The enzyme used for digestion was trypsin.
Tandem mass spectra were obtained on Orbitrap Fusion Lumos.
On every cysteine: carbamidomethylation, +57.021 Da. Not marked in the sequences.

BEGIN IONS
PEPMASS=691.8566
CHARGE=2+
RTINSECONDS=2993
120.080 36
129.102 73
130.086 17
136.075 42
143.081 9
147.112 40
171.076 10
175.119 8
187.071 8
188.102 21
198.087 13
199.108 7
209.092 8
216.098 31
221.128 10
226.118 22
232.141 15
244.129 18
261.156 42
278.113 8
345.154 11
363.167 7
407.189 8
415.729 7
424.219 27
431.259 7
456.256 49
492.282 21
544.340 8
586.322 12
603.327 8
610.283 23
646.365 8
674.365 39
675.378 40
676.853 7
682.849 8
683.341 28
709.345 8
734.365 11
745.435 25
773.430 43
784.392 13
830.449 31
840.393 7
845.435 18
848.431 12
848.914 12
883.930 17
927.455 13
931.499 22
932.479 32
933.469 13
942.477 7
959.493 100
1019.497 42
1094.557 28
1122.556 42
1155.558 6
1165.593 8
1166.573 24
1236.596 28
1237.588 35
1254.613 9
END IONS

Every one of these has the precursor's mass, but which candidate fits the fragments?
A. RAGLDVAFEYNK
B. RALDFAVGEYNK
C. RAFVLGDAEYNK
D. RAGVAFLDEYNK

B (RALDFAVGEYNK). Matched b and y fragment ions: 9 for A, 16 for B, 9 for C and 9 for D.

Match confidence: confident
Peak assignments:
ion	m/z
b9	959.493
y1-H2O	129.102
b4	456.256
b7	773.430
b10	1122.556
immonium Y	136.075
y2	261.156
y1	147.112
b6	674.365
immonium F	120.080
b8	830.449
a10	1094.557
parent-NH3++	683.341
b11	1236.596
y3	424.219
a7	745.435
y5	610.283
a9	931.499
y2-NH3	244.129
y1-NH3	130.086
y8	927.455
internal GE	187.071
a6	646.365
b5	603.327
y3-NH3	407.189
y6	709.345
internal YN	278.113
parent-H2O++	682.849
b8++	415.729
b9-NH3	942.477
y10	1155.558